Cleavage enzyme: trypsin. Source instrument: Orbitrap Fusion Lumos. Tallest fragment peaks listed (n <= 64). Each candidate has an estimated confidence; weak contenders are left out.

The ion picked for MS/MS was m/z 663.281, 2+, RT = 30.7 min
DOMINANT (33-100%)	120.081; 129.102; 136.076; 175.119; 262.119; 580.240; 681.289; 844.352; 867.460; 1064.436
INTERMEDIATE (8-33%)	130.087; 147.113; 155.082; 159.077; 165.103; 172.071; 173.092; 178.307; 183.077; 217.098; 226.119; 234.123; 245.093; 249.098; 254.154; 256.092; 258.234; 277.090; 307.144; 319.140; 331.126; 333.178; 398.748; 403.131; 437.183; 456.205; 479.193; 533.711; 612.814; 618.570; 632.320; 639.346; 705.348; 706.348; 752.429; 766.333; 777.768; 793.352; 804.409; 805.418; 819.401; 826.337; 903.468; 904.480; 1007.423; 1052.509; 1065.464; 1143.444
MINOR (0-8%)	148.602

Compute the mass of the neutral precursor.
In daltons, 1324.547, from (m/z − 1.00728) × 2.

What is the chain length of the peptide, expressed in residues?
A total of 12 residues.

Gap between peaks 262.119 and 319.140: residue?
Peak-to-peak difference 57.021; matches glycine (G), residue mass 57.021.

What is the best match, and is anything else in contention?
  FNGYYTTGDGCK (prob. 99%)

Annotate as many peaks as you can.
  147.11 y1
  307.14 y3
  479.19 y5
  580.24 y6
  681.29 y7
  844.35 y8
  1007.42 y9
  1064.44 y10
  262.12 b2
  319.14 b3
  129.10 y1-H2O
  130.09 y1-NH3
  826.34 y8-H2O
  245.09 b2-NH3
  234.12 a2
  159.08 internal TG
  172.07 internal NG
  331.13 internal TGDG
  120.08 imm(F)
  136.08 imm(Y)